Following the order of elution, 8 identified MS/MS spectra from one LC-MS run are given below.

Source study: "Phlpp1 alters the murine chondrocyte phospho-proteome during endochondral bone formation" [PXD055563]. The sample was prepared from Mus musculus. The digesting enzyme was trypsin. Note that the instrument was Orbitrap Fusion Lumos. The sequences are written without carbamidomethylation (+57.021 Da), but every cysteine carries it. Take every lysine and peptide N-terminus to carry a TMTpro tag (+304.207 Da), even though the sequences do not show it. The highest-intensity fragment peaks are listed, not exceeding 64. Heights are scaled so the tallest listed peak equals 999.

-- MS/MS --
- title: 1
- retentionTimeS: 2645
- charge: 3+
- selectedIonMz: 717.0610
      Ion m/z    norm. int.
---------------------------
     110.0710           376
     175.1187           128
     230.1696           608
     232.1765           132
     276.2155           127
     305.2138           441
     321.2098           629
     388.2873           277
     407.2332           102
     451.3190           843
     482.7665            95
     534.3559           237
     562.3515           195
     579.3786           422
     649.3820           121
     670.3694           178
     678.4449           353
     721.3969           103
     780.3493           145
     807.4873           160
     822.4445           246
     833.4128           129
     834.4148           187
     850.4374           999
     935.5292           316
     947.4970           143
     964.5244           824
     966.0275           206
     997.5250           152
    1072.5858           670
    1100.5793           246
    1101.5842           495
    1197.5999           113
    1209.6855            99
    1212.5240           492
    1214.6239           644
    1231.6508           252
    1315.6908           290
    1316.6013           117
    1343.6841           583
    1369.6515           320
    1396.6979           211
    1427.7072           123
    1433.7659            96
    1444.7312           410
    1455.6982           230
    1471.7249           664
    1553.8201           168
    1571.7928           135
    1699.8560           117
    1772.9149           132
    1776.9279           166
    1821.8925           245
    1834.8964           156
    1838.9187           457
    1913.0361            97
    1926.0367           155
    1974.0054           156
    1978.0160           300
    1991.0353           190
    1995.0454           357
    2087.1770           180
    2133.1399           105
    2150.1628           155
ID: RMEELHNQEVQK (0.99)
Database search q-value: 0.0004
From protein: Non-POU domain-containing octamer-binding protein (Nono, Q99K48)
Taxon: Mus musculus
Residues the ladder does not order: R1-E3, L5-H6
Explained peaks: 850.44 b(4); 451.32 y(1); 1072.59 a(6); 1471.72 b(9); 1214.62 b(7); 305.21 cleaved tag; 579.38 y(2); 110.07 immonium H; 678.44 y(3); 1100.58 b(6); 822.44 a(4); 562.35 y(2)-NH3; 807.49 y(4); 833.41 b(4)-NH3; 1197.60 b(7)-NH3; 721.40 b(3)

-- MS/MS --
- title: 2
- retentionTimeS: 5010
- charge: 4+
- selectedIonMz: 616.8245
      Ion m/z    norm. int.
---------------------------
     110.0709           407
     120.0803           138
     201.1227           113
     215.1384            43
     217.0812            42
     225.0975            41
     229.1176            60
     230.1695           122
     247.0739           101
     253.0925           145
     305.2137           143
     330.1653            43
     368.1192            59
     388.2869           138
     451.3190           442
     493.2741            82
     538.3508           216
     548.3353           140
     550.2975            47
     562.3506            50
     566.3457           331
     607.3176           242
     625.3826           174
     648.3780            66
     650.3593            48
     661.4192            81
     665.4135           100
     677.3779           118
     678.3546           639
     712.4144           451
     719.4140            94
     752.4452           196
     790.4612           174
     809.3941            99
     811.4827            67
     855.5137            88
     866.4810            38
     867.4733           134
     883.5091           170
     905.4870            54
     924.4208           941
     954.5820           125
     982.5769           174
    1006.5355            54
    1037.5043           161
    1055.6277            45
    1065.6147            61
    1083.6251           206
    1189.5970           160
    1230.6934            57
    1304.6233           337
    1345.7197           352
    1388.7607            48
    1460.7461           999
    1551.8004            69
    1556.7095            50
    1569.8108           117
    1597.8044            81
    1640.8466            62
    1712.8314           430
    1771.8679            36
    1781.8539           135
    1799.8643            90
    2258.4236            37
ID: RGFAFVTFDDHDSVDK (0.99)
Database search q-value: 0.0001
Residues the ladder does not order: R1-F5
Explained peaks: 1460.75 b(10); 451.32 y(1); 1712.83 b(12); 110.07 immonium H; 1345.72 b(9); 566.35 y(2); 1083.63 b(7); 752.45 y(4); 982.58 b(6); 883.51 b(5); 253.09 internal-DH; 305.21 cleaved tag; 548.34 y(2)-H2O; 120.08 immonium F; 1781.85 b(13)-H2O; 867.47 y(5); 954.58 a(6); 1569.81 a(11); 201.12 internal-VT; 719.41 b(4)-NH3; 1799.86 b(13); 855.51 a(5); 1597.80 b(11); 648.38 b(3)-NH3; 1065.61 b(7)-H2O; 368.12 internal-DDH; 1230.69 b(8); 1055.63 a(7); 225.10 internal-DH-CO; 866.48 b(5)-NH3; 1771.87 a(13)
Likely co-fragmented peptide: GMGGAMDLVSSSK (3+), giving 493.27 b(2); 538.35 y(2); 550.30 b(3); 607.32 b(4); 625.38 y(3); 678.35 b(5); 712.41 y(4); 809.39 b(6); 811.48 y(5); 924.42 b(7); 1037.50 b(8)

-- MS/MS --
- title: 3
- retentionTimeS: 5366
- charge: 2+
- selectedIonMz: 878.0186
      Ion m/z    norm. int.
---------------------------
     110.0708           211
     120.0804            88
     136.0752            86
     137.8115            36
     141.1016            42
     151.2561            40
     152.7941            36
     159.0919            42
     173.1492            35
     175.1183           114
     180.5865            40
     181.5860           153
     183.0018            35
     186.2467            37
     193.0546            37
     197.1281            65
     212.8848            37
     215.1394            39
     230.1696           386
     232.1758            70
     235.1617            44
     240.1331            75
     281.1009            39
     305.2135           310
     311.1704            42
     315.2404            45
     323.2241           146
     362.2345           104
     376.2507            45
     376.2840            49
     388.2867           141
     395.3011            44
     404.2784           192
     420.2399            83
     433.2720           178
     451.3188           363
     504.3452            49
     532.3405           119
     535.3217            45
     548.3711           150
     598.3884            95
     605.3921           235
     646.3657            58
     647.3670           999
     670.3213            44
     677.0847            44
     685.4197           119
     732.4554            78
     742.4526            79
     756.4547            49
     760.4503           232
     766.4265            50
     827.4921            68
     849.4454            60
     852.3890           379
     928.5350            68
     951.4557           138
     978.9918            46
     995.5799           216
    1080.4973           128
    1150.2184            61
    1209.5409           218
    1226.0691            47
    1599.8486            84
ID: GAVDIPAAASFK (0.99)
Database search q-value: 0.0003
From protein: Bifunctional purine biosynthesis protein ATIC (Atic, Q9CWJ9)
Taxon: Mus musculus
Residues the ladder does not order: P6-A7
Explained peaks: 647.37 b(4); 451.32 y(1); 305.21 cleaved tag; 760.45 b(5); 995.58 y(7); 433.27 b(2); 685.42 y(3); 532.34 b(3); 362.23 b(1); 598.39 y(2); 120.08 immonium F; 732.46 a(5); 240.13 internal-PAA; 827.49 y(5); 928.54 b(7); 756.45 y(4); 504.35 a(3); 311.17 internal-PAAA
Likely co-fragmented peptide: DTSEDVEELVEPVAAHGPK (3+), giving 548.37 y(2); 605.39 y(3); 742.45 y(4); 852.39 b(5); 951.46 b(6); 1080.50 b(7); 1209.54 b(8)

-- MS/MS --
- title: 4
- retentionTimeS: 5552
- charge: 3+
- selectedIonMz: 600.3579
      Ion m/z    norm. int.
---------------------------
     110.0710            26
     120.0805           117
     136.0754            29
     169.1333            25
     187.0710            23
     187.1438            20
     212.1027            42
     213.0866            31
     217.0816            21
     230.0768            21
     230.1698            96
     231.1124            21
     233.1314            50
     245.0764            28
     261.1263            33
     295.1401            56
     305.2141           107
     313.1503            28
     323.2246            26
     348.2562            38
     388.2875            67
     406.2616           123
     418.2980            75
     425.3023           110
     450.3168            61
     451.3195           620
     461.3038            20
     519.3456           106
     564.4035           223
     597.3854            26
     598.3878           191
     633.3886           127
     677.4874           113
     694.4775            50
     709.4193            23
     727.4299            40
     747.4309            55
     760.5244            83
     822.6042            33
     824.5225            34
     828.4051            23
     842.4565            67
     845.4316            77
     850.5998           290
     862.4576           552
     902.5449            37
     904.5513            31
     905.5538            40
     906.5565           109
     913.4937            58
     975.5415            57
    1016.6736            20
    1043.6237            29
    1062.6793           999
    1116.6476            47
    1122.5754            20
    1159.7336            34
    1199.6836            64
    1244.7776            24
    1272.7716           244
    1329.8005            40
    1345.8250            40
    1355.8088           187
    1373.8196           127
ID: TLNNDIM[Oxidation]LIK (0.95)
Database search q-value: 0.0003
Residues the ladder does not order: none
Explained peaks: 451.32 y(1); 862.46 b(5); 564.40 y(2); 633.39 b(3); 406.26 b(1); 677.49 y(3); 305.21 cleaved tag; 519.35 b(2); 760.52 y(4)-CH4SO; 845.43 b(5)-NH3; 975.54 b(6); 747.43 b(4); 1329.80 y(9)-CH4SO; 824.52 y(4); 1122.58 b(7)

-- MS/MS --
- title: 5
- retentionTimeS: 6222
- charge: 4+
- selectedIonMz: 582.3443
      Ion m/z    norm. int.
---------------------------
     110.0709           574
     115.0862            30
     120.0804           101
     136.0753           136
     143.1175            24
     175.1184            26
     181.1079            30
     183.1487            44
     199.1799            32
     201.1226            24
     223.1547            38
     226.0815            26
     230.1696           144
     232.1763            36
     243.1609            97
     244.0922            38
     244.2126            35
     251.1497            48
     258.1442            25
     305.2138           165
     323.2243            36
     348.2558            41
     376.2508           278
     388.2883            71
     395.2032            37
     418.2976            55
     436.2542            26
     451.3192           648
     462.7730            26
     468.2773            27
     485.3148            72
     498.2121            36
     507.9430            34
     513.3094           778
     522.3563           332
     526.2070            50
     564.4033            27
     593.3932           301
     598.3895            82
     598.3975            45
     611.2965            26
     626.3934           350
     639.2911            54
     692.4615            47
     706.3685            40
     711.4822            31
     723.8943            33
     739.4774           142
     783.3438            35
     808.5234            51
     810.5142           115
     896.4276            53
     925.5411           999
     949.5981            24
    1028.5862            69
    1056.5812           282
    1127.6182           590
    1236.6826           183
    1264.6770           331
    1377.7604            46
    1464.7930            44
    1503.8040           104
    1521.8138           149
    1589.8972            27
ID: AHLLADMAHISGLVAAK (0.99)
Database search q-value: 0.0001
From protein: Serine hydroxymethyltransferase, mitochondrial (Shmt2, Q9CZN7)
Taxon: Mus musculus
Residues the ladder does not order: none
Explained peaks: 925.54 b(6); 513.31 b(2); 451.32 y(1); 1127.62 b(8); 110.07 immonium H; 626.39 b(3); 522.36 y(2); 1264.68 b(9); 593.39 y(3); 1056.58 b(7); 376.25 b(1); 1236.68 a(9); 305.21 cleaved tag; 1521.81 b(12); 739.48 b(4); 810.51 b(5); 1503.80 b(12)-H2O; 485.31 a(2); 1028.59 a(7); 251.15 internal-HL; 692.46 y(4); 1377.76 b(10); 598.40 a(3); 1464.79 b(11); 348.26 a(1); 223.15 internal-HL-CO; 395.20 internal-HISG; 507.94 b(12)(3+); 723.89 b(11)-H2O(2+); 711.48 a(4); 258.14 internal-ISG; 949.60 y(7); 201.12 internal-IS

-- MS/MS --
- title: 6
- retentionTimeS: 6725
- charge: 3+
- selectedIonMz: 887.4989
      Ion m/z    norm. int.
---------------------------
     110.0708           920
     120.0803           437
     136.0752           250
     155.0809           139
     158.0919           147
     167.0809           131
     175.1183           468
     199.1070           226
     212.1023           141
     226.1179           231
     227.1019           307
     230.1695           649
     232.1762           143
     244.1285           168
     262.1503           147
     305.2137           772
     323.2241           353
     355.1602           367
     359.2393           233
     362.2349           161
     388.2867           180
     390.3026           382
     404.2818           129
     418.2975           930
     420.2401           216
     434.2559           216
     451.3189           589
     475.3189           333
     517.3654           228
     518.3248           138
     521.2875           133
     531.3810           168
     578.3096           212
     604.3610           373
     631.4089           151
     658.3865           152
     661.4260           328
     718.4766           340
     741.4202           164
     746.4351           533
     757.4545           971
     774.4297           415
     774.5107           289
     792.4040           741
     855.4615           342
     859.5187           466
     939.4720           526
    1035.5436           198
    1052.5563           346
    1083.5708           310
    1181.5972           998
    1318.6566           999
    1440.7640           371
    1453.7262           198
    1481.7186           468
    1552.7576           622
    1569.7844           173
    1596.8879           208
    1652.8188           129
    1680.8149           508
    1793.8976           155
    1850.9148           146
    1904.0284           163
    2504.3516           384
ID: IVSMTLDKEYDVAVEAIR (0.90)
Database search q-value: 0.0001
From protein: Cohesin subunit SA-1 (Stag1, Q9D3E6)
Taxon: Mus musculus
Residues the ladder does not order: S3-D7, K8-E9, Y10-D11, A13-E15, A16-I17
Explained peaks: 757.45 y(7); 418.30 b(1); 305.21 cleaved tag; 175.12 y(1); 390.30 a(1); 855.46 y(8)-NH3; 136.08 immonium Y; 359.24 y(3); 517.37 b(2); 1596.89 y(11); 1035.54 y(9); 1904.03 b(11); 658.39 y(6); 158.09 y(1)-NH3

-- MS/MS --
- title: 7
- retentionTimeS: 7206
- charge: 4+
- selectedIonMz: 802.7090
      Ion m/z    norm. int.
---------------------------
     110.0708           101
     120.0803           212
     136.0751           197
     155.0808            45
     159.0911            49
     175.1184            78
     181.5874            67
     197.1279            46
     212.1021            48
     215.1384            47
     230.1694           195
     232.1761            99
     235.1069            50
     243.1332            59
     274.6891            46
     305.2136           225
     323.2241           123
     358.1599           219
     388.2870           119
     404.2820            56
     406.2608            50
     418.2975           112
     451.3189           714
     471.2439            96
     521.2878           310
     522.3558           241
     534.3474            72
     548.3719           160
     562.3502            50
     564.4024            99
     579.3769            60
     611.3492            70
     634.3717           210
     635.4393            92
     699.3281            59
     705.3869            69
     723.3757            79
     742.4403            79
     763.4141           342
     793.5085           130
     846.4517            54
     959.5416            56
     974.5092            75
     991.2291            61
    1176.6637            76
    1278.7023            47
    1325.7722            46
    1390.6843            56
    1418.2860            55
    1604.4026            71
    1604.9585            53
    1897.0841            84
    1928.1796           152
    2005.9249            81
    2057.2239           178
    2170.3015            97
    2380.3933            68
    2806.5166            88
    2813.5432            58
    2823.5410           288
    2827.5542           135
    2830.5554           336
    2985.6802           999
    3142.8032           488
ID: TDLEM[Oxidation]QIEGLKEELAYLRK (0.98)
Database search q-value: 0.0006
From protein: Keratin, type I cytoskeletal 16 (KRT16, P08779)
Taxon: Homo sapiens
Residues the ladder does not order: M5-Q6, G9-K11, L14-R18
Explained peaks: 451.32 y(1); 763.41 b(4); 521.29 b(2); 305.21 cleaved tag; 358.16 internal-DLE; 634.37 b(3); 136.08 immonium Y; 2057.22 y(12); 1928.18 y(11); 2170.30 y(13); 974.51 b(6)-CH4SO; 534.35 y(6)(2+); 1604.40 precursor(2+); 846.45 b(5)-CH4SO; 406.26 b(1); 1325.77 y(8)

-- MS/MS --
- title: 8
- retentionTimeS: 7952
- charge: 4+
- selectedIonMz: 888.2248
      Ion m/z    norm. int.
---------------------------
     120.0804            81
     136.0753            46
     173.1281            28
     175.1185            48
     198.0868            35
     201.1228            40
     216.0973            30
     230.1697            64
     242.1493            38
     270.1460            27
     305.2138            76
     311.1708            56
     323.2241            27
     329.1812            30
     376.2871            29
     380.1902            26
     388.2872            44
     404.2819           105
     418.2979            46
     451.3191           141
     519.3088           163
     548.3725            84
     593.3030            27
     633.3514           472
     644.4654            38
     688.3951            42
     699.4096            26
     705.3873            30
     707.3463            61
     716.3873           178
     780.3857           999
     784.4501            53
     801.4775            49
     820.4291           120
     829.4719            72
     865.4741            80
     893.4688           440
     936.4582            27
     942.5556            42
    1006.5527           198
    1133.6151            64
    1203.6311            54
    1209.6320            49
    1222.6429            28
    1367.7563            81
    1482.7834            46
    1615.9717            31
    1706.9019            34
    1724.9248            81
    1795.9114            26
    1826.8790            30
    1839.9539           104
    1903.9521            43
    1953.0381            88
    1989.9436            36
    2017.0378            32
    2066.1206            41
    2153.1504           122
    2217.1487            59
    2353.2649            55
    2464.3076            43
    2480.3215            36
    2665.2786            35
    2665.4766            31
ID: VDNM[Oxidation]IIQSISLLDQLDKDINTFSM[Oxidation]R (0.90)
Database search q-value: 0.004
From protein: Nucleolar protein 56 (Nop56, Q9D6Z1)
Taxon: Mus musculus
Residues the ladder does not order: Q7-D16, K17-M24
Explained peaks: 780.39 b(4); 633.35 b(3); 893.47 b(5); 1006.55 b(6); 716.39 y(9)(2+); 519.31 b(2); 820.43 y(7)-CH4SO; 404.28 b(1); 1367.76 y(9)-CH4SO; 120.08 immonium F; 865.47 a(5); 305.21 cleaved tag; 829.47 b(5)-CH4SO; 707.35 y(6)-CH4SO; 311.17 internal-IQS-H2O; 1203.63 b(8)-H2O; 175.12 y(1); 1482.78 y(10)-CH4SO; 942.56 b(6)-CH4SO; 201.12 internal-SI; 242.15 internal-IQ; 2480.32 y(19)-CH4SO; 198.09 internal-QS-H2O; 216.10 internal-QS; 329.18 internal-IQS; 376.29 a(1); 173.13 internal-SI-CO; 593.30 y(5)-CH4SO